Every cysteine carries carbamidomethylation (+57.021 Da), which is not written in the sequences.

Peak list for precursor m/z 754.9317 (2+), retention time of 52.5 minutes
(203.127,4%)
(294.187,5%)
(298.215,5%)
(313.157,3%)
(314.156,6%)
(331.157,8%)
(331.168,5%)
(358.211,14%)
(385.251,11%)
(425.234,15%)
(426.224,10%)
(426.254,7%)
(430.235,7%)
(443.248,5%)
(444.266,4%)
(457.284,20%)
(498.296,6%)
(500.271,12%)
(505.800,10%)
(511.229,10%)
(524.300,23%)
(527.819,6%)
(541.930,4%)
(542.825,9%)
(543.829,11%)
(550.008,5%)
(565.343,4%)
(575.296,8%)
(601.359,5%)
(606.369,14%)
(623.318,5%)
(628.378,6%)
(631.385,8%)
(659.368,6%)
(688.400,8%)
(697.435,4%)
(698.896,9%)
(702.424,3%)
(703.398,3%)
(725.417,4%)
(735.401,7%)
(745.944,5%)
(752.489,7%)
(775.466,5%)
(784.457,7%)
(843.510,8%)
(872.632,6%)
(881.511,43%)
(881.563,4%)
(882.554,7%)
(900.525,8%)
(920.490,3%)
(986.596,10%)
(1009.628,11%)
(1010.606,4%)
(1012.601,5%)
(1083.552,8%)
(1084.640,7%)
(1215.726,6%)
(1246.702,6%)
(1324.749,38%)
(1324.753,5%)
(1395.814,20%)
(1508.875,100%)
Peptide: LALSDKPFLVMFK, probability 99%
Modifications: none
Theoretical neutral mass: 1507.8473 Da
Mass error: +1.1 ppm
Share of listed intensity explained: 54%
Cleavages seen: 10 of 12
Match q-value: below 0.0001
Neutral mass: 1507.849 Da
Order taken from the database: F8-L9, F12-K13
Assigned peaks: 294.19 is y_2, 298.22 is b_3, 313.16 is int(SDK-H2O), 331.17 is int(SDK), 385.25 is b_4, 425.23 is y_3, 457.28 is int(PFLV), 500.27 is b_5, 524.30 is y_4, 542.83 is b_10²⁺, 628.38 is b_6, 697.44 is a_7, 725.42 is b_7, 735.40 is int(PFLVMF), 745.94 is p-H2O²⁺, 784.46 is y_6, 881.51 is y_7, 1084.64 is b_10, 1324.75 is y_11, 1395.81 is y_12, 1508.88 is p

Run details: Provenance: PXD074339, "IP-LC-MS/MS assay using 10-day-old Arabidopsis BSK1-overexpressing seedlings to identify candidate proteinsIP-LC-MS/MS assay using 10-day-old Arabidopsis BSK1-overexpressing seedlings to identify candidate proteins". The sample was prepared from Arabidopsis thaliana. Sample details: material: seedlings; time: 10 days; extract: anti-GFP immunoprecipitation. Digestion enzyme: trypsin. Spectra were recorded on timsTOF Pro using CID fragmentation.